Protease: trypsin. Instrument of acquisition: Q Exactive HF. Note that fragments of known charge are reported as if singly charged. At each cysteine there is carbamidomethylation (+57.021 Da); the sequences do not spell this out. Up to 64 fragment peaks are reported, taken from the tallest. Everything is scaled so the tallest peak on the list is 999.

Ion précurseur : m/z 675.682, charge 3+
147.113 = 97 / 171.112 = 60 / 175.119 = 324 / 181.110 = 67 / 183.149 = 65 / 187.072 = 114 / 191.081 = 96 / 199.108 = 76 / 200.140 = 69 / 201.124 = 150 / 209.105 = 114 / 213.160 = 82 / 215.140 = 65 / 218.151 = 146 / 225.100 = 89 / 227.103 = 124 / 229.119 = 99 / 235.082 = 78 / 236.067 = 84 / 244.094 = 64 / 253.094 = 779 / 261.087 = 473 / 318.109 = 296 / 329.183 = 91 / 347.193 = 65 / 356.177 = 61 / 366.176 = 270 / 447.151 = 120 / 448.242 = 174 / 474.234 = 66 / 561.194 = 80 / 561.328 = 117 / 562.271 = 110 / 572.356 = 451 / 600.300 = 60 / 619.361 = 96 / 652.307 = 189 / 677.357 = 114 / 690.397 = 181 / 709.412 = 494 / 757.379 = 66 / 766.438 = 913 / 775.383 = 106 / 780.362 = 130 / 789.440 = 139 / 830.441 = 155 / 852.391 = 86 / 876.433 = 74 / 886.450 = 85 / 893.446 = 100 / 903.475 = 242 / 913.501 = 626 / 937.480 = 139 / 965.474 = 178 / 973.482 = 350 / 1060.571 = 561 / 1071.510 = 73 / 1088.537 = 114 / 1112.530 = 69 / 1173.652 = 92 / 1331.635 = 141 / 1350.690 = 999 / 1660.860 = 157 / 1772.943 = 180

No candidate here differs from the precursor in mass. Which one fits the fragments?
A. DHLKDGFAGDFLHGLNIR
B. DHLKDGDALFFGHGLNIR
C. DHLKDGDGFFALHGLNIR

Option B, DHLKDGDALFFGHGLNIR.

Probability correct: 99%
Ion assignments: 171.112: int(GL); 175.119: y1; 187.072: int(DA); 225.100: a2; 235.082: b2-H2O; 244.094: int(GDA); 253.094: b2; 366.176: b3; 474.234: b9-H2O++; 572.356: y5; 709.412: y6; 757.379: y14-H2O++; 766.438: y7; 830.441: y15++; 852.391: b8; 913.501: y8; 937.480: a9; 965.474: b9; 1060.571: y9; 1112.530: b10; 1173.652: y10; 1772.943: y16